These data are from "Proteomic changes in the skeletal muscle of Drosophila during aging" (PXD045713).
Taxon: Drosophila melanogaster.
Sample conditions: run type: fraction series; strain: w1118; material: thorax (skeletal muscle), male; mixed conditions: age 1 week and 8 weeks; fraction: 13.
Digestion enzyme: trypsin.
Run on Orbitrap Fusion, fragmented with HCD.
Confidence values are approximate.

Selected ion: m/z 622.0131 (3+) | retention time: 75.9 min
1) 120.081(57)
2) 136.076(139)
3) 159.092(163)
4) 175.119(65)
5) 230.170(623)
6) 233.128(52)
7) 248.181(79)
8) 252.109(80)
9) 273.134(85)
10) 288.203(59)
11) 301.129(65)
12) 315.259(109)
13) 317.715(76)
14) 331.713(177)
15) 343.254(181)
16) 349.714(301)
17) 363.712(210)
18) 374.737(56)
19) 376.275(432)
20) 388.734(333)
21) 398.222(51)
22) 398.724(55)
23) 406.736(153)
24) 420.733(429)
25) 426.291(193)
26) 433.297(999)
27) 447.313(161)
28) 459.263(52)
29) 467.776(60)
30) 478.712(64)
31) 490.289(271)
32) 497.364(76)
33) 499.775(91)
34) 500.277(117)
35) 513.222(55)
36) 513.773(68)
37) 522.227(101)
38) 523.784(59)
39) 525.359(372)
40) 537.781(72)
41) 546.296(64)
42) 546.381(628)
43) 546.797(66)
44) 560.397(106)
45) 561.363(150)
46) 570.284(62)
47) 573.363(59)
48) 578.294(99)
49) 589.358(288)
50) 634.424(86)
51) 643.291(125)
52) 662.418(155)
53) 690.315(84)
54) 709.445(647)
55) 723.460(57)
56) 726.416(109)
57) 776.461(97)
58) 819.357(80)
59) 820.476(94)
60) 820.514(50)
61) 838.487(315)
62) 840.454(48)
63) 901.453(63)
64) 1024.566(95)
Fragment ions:
ion	m/z
y2	433.297
y4	709.445
y3	546.381
cleaved tag	230.170
y1	376.275
b5(2+)	420.733
b3-CH4SO	525.359
y5	838.487
b3	589.358
b2	490.289
b4(2+)	363.712
b2-CH4SO	426.291
b1	343.254
imm(W)	159.092
b4-CH4SO	662.418
a3	561.363
imm(Y)	136.076
b4	726.416
a1	315.259
b7(2+)	578.294
b5-CH4SO	776.461
y6	1024.566
y5-H2O	820.476
internal NW-CO	273.134
internal HN	252.109
b6(2+)	513.773
internal NW	301.129
b5	840.454
Possible identities:
- [TMT6plex]-LM[Oxidation]VHNWEYLGK[TMT6plex] (99%)
Precursor error: +3.0 ppm
From protein: V-type proton ATPase subunit H (VhaSFD, Q9V3J1)
Protein positions: 438-448
Observed mass: 1863.017 Da